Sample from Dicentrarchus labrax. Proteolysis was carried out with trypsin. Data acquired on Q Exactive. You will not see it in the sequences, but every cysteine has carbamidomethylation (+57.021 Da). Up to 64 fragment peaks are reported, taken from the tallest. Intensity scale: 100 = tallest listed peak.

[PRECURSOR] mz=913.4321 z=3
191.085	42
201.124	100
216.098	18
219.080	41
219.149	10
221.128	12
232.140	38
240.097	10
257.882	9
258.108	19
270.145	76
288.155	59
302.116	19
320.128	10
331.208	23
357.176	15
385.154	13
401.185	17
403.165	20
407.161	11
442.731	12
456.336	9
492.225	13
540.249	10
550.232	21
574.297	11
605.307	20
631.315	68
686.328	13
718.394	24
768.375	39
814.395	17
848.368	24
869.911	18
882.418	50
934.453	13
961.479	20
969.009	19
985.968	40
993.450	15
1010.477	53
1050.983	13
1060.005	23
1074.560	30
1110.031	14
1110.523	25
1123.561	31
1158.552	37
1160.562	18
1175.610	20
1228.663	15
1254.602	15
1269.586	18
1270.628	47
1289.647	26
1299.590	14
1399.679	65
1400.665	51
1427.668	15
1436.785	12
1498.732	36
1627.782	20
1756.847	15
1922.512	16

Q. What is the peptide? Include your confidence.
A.
- SISMTTFSQQEVEFLQNHGNEVGR, probability 99%

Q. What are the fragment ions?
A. 232.140 -> y2+ +GR | 331.208 -> y3+ +V | 574.297 -> y5+ +NE | 631.315 -> y6+ +G | 882.418 -> y8+ +NH | 1010.477 -> y9+ +Q | 1123.561 -> y10+ +L | 1270.628 -> y11+ +F | 1399.679 -> y12+ +E | 1498.732 -> y13+ +V | 1627.782 -> y14+ +E | 814.395 -> y14++ | 985.968 -> y17++ +SQQ | 1110.031 -> y19++ +TF | 1269.586 -> y22++ +SMT | 201.124 -> b2+ +SI | 288.155 -> b3+ +S | 993.450 -> y9-NH3+ | 869.911 -> y15-NH3++ | 1050.983 -> y18-NH3++ | 270.145 -> b3-H2O+ | 401.185 -> b4-H2O+ | 191.085 -> int. SM-CO | 216.098 -> int. SQ | 219.080 -> int. SM | 240.097 -> int. QE-H2O | 258.108 -> int. QE | 302.116 -> int. SMT-H2O | 320.128 -> int. SMT | 357.176 -> int. QEV

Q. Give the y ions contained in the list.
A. y2, y3, y5, y6, y8, y9, y10, y11, y12, y13, y14, y17, y19 and y22.

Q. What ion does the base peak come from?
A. m/z 201.124: b2+, the first 2 residues (SI), charge 1+.

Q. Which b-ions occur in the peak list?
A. b2 and b3.

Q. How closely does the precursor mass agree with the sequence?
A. Theoretical m/z = 913.4328, thus error = -0.8 ppm.